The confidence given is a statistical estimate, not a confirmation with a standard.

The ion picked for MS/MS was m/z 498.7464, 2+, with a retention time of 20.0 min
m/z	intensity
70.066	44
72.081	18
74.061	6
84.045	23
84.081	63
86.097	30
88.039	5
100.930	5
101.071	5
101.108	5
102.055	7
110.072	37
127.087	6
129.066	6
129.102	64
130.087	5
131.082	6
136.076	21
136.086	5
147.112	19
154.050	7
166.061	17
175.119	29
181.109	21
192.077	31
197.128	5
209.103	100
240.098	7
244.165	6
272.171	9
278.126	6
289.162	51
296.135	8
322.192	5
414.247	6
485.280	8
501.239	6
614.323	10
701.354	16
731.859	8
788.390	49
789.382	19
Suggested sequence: AHSSLPDNR (confidence 99%)
PTMs: none | Calculated mass: 995.4785 Da | Share of listed intensity explained: 51% | Bonds covered: 6 of 8 | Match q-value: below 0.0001 | Protein: Protein virilizer homolog (VIRMA, Q69YN4) | Species: Homo sapiens | Residues the ladder does not order: A1-H2, P6-D7
Peak labels: y1 at 175.119; y2 at 289.162; y4 at 501.239; y5 at 614.323; y6 at 701.354; y7 at 788.390; b2 at 209.103; b3 at 296.135; b3-H2O at 278.126; a2 at 181.109; imm P at 70.066; imm L/I at 86.097; imm D at 88.039; imm H at 110.072

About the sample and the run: Material from Homo sapiens was analysed. Recorded for this sample: strain: M9-ENL1; material: cell lysate; extract: neutravidin pull-down with biotinylated micheliolide probe. Proteins were proteolysed with trypsin. Spectra from Q Exactive Plus, fragmentation method HCD.